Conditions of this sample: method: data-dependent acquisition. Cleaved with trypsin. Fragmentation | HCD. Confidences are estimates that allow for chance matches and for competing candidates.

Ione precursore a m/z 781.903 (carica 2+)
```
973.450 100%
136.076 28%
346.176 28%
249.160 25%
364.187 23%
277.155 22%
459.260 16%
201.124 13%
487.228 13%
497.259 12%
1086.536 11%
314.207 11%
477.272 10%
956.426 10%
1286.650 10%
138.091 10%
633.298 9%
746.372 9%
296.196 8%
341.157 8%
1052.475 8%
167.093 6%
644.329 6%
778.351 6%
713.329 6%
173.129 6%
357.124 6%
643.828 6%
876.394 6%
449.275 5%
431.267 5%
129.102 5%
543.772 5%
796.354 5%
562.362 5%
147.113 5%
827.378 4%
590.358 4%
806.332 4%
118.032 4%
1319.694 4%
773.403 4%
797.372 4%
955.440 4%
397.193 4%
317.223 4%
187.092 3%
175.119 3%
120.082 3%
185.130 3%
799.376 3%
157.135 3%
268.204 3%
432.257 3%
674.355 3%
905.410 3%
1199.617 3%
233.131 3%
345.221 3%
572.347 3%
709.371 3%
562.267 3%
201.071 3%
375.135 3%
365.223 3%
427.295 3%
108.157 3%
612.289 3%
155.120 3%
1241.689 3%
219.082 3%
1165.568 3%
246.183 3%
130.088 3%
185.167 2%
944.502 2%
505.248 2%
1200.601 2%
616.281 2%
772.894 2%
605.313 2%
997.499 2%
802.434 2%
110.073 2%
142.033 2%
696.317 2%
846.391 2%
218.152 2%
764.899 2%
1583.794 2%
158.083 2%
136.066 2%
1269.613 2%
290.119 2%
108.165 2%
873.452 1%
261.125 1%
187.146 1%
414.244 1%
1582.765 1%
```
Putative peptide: YLSLLPYTDRH[+57.0215]Q [0.75]
Matched peaks: imm(H) at 110.073, imm(Y) at 136.076, int. LS-CO at 173.129, int. LS at 201.124, int. PY-CO at 233.131, a2 at 249.160, int. PY at 261.125, b2 at 277.155, int. LSL-H2O at 296.196, int. LSL at 314.207, y2 at 341.157, b3-H2O at 346.176, b3 at 364.187, int. LSLL at 427.295, a4 at 449.275, b4-H2O at 459.260, b4 at 477.272, y7^2+ at 487.228, y3 at 497.259, y8^2+ at 543.772, a5 at 562.362, b5-H2O at 572.347, b5 at 590.358, y4 at 612.289, int. PYTDR at 633.298, y10^2+ at 643.828, y10^2+ iso1 at 644.329, y5 at 713.329, prec-H2O^2+ at 772.894, prec-H2O^2+ iso1 at 773.403, int. PYTDRH[+57.0215] at 827.378, y6 at 876.394, y7-H2O at 955.440, y7-NH3 at 956.426, y7 at 973.450, y8 at 1086.536, y9 at 1199.617, y10-NH3 at 1269.613, y10 at 1286.650